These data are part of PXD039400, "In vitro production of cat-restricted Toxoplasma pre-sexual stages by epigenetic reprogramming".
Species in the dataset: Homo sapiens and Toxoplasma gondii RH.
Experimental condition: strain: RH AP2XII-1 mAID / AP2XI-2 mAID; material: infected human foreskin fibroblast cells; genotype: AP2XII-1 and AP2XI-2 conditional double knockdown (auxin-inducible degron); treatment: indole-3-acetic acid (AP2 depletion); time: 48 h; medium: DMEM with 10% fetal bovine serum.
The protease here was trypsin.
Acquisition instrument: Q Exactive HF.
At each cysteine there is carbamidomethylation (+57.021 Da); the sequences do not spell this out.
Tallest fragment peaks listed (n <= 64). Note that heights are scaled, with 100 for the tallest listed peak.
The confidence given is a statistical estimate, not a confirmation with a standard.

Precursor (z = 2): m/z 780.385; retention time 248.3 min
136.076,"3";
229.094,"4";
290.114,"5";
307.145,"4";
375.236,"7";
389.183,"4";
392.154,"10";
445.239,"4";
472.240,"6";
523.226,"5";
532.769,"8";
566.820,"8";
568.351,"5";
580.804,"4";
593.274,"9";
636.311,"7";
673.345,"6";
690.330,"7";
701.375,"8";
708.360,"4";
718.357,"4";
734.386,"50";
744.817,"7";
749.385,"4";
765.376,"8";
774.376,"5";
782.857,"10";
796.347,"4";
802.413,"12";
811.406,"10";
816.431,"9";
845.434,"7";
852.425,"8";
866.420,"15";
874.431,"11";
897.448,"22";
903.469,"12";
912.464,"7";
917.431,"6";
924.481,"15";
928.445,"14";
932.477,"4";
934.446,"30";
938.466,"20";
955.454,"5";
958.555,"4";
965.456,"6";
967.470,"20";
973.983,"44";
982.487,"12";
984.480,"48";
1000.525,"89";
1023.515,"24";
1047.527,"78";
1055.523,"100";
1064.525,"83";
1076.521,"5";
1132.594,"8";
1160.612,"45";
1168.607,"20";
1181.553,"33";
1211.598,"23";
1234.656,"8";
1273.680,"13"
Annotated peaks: 307.145 = y2; 811.406 = y6; 924.481 = y7; 1055.523 = y8; 1168.607 = y9; 229.094 = b2; 392.154 = b3; 290.114 = y2-NH3; 136.076 = imm. Y
Best match: NNYIMLYDLICK (prob. 99%)
PTMs: only the fixed ones
Calculated mass: 1558.7524 Da
Protein match: Proteasome activator pa28 beta subunit protein (BN1205_065100, B9Q7I1)
Protein's organism: Toxoplasma gondii
Measured neutral mass: 1558.755 Da
Residues whose order the peaks leave open: Y7-I10, C11-K12
Probable second peptide in the scan: TEHPQPPFLLLPTTGCLM[+15.9949]IR, 3+, precursor 779.74. Ions: 765.376 = y6; 866.420 = y7; 967.470 = y8; 1047.527 = b9; 1064.525 = y9; 1160.612 = b10